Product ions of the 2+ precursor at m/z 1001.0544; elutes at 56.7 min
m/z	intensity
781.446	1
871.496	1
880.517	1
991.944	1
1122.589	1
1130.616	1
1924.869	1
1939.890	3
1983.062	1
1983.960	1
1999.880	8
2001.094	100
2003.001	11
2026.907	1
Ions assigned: 871.496: y8, 781.446: b7, 880.517: b8 +V, 1130.616: b10 +SY, 2001.094: precursor
Hits:
1. VKVEPEVVSYPGQTVTLR (prob. 0.60)
Neutral mass: 2000.094 Da

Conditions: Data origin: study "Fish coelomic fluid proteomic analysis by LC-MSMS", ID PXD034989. enzyme=trypsin. Note that the instrument was timsTOF Pro.